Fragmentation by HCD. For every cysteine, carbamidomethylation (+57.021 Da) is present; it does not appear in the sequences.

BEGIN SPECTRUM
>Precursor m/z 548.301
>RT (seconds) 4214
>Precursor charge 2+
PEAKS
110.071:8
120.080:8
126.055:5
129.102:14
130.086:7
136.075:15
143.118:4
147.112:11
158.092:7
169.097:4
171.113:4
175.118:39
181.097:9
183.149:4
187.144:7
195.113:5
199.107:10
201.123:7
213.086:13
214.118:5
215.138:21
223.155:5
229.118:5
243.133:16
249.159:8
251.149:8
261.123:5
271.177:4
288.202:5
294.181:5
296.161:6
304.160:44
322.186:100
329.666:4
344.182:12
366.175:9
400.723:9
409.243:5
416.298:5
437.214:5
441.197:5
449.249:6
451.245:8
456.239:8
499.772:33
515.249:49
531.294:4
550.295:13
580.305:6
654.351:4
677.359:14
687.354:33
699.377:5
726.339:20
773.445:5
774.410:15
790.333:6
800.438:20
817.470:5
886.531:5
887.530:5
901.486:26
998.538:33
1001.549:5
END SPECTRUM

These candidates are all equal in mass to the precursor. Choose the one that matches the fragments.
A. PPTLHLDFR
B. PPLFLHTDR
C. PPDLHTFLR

Answer: A
Totals of matched b and y ions: 16 for A, 6 for B and 7 for C.

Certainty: 99%
Peaks accounted for:
  110.071 imm. H
  120.080 imm. F
  158.092 y_1-NH3
  171.113 int PT-CO
  175.118 y_1
  181.097 int PT-H2O
  187.144 int TL-CO
  195.113 b_2
  199.107 int PT
  201.123 int LD-CO
  215.138 int TL
  223.155 int LH-CO
  229.118 int LD
  251.149 int LH
  296.161 b_3
  322.186 y_2
  344.182 y_5++
  366.175 int HLD
  400.723 y_6++
  409.243 b_4
  437.214 y_3
  449.249 int PTLH
  451.245 y_7++
  499.772 y_8++
  550.295 y_4
  677.359 int PTLHLD
  687.354 y_5
  774.410 b_7
  800.438 y_6
  901.486 y_7
  998.538 y_8